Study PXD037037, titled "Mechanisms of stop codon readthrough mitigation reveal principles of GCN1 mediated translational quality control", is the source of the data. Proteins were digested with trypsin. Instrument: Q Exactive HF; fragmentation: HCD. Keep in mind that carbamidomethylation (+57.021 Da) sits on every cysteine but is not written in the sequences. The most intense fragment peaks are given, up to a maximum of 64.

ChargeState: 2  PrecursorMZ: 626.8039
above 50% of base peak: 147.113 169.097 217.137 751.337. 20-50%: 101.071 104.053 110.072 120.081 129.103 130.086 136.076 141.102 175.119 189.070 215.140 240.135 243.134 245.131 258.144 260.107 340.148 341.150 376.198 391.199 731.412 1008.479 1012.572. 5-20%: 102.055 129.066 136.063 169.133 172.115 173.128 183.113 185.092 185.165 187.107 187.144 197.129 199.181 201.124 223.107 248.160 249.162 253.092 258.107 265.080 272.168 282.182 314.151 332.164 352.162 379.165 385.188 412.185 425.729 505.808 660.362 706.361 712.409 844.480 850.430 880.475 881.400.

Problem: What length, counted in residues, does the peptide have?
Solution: Residue count: 11.

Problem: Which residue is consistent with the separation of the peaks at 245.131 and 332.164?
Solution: It works out to 87.033, which fits serine (S) (residue mass 87.032).

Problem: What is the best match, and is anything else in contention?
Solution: MLSAVPYDSNR (firm)

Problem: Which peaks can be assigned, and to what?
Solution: immonium M at 104.053, immonium Y at 136.076, y1 at 175.119, a2 at 217.137, int SAV-18 at 240.135, b2 at 245.131, int SAV at 258.144, b3-18 at 314.151, b3 at 332.164, y3 at 376.198, b4-18 at 385.188, y6 at 751.337, y9 at 1008.479

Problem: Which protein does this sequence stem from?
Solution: Tyrosine-protein phosphatase Lar-like (ptp-3, Q9BMN8, Caenorhabditis elegans), residues 1964 to 1974.

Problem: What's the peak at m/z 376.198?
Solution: The ion observed at m/z 376.198 is y3. It represents the last 3 residues (SNR), charge 1+.

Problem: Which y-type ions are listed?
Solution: y1, y3, y6 and y9.